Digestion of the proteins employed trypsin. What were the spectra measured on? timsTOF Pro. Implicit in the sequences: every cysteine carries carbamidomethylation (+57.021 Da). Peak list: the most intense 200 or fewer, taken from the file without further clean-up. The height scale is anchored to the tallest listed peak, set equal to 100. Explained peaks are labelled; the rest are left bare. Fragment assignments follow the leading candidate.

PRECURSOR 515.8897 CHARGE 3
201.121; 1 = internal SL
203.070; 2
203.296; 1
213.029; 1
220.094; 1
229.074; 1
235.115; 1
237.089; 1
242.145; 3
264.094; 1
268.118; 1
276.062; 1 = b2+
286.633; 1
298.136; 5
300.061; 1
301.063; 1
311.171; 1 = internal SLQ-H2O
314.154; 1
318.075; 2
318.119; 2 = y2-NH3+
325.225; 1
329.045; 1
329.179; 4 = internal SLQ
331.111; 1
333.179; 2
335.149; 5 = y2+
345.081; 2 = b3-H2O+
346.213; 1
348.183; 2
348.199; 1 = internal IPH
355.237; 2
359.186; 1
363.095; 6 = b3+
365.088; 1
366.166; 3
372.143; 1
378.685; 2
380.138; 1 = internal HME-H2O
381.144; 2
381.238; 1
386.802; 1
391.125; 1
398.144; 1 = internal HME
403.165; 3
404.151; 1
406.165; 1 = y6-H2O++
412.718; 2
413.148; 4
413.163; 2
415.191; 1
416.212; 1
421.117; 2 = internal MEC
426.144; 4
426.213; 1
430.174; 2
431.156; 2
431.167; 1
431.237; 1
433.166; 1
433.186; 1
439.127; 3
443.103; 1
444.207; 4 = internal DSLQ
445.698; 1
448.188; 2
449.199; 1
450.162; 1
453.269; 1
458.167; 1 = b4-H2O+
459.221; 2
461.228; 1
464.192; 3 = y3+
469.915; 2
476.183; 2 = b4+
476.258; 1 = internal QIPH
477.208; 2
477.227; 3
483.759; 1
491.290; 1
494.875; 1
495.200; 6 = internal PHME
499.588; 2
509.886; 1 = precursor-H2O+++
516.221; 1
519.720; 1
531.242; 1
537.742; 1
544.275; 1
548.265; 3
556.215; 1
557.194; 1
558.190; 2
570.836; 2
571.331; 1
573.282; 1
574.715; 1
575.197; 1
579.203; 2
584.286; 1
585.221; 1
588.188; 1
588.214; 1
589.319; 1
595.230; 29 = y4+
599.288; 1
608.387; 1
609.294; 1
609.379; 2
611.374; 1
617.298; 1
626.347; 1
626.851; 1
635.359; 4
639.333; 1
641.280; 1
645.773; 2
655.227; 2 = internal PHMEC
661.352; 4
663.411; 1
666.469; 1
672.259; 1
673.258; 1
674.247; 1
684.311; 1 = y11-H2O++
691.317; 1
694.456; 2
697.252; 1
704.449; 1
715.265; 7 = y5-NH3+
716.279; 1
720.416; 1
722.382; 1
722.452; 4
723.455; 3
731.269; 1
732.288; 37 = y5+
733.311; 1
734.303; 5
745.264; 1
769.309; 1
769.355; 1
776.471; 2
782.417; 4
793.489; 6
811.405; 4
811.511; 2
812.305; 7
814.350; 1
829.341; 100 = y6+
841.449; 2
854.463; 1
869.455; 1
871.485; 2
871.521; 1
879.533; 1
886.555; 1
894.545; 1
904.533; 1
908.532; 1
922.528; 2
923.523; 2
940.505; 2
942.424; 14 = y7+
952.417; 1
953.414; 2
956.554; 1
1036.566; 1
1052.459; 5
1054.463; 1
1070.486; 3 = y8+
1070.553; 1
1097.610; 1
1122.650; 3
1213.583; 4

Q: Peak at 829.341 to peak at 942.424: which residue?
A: The separation is 113.083, consistent with leucine or isoleucine (L/I) at residue mass 113.084.

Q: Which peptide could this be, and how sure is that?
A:
1. CDSLQIPHMECR, probability 0.99
Likely also present: NYELRPIIAENSK [z=3] - 477.227 (y4+) | 548.265 (y5+) | 661.352 (y6+) | 871.485 (y8+)